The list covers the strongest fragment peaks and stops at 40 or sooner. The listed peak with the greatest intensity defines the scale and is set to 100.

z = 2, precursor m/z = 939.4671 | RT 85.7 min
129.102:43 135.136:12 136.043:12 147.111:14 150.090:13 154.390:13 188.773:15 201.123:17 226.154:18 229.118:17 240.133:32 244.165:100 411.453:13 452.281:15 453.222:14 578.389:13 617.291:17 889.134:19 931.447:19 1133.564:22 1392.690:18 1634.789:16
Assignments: y1 +K = 147.11, y2 +P = 244.17, y10 = 1133.56, y12 +MQ = 1392.69, b2 +DI = 229.12, b5 +EKM = 617.29, b14 = 1634.79, y1-H2O = 129.10, y2-H2O = 226.15, a2 = 201.12
Top candidate: DIEKMQENGTFEVLPK, probability 90%
Mods: none | Precursor mass error: -2.4 ppm | Cleavages seen: 6 of 15 | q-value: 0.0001 | From protein: Small ribosomal subunit protein uS2 (rpsB, A0ABM5LWD6) | Order not fixed by the main ion series: D1-I2, E3-K4, E7-L14

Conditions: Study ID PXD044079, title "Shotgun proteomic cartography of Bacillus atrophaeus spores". Sample species: Bacillus atrophaeus ATCC 9372. Experimental condition: strain: ATCC 9372; material: spores; extract: SDS-PAGE single band, trypsin digest. Cleavage enzyme: trypsin. The spectra were recorded on Q Exactive HF.